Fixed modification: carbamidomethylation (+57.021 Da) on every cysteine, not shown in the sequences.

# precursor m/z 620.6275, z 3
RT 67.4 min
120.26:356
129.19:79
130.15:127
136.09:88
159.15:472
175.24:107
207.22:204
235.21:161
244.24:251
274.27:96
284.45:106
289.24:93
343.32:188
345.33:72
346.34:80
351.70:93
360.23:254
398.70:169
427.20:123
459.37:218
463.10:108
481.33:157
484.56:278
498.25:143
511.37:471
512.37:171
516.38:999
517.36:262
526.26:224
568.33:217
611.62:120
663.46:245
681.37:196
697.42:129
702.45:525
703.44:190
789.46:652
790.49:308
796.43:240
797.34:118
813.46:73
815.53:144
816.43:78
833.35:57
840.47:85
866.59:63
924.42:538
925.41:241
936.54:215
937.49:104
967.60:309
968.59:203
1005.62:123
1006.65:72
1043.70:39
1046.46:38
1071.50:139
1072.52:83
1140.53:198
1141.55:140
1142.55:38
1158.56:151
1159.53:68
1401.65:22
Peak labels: none
Interpretation: unassigned

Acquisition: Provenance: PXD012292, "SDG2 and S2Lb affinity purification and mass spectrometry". Species of origin: Arabidopsis thaliana. Affinity purification-mass spectrometry was used to identify proteins interacting with the Arabidopsis histone H3K4 methyltransferase SDG2 and the COMPASS-like subunit S2Lb. Immunoprecipitates from myc-SDG2 and S2Lb-GFP expressing seedlings were compared with wild-type seedling controls across biological replicates. Experimental condition: material: seedlings; time: 10 days old. Digestion protease: trypsin. These spectra were measured on Orbitrap Fusion. Fragment m/z values are accurate only to about 0.5.